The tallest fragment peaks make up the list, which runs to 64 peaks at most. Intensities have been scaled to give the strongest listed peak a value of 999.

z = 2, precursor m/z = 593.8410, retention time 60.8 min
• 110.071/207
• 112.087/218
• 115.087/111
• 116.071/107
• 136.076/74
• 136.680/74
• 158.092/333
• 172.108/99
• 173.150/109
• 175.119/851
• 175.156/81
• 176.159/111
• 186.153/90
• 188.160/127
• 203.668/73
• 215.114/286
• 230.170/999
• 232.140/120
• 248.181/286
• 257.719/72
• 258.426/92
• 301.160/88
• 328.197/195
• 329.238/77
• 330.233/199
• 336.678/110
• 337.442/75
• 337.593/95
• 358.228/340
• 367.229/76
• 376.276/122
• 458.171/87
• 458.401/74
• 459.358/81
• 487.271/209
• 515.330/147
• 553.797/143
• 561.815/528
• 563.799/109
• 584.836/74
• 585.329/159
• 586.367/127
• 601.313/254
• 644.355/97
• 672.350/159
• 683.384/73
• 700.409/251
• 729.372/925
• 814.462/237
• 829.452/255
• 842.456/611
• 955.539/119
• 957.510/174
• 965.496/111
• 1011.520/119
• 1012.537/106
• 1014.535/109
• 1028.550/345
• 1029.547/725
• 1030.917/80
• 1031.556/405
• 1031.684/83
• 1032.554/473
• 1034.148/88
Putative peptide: (tmt)-QENAGLLGR [high]
Elemental formula: C47[13C]4H88N15[15N]O16; From protein: Coiled-coil domain-containing protein 22 (Ccdc22, Q9JIG7); Position in protein: 615-623; Observed mass: 1185.667 Da; Residues the ladder does not order: none
Peak assignments:
112.087 Imm-R-NH3
158.092 y1-NH3
175.119 y1
215.114 y2-NH3
230.170 intact tag
232.140 y2
328.197 y3-NH3
330.233 a1
358.228 b1
487.271 b2
515.330 y5
584.836 prec-H2O^2+
585.329 prec-NH3^2+
586.367 y6
601.313 b3
644.355 a4
672.350 b4
683.384 y7-NH3
700.409 y7
729.372 b5
814.462 a6
829.452 y8
842.456 b6
955.539 b7

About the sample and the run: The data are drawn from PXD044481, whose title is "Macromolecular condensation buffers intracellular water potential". Taxon: Mus musculus. Recorded for this sample: material: primary lung fibroblasts; tmt channels: control, hypoosmotic, hyperosmotic, low temperature, high temperature (duplicates) mixed in one run. The protein sample was treated with trypsin for digestion. Mass spectrometer Q Exactive, fragmentation HCD.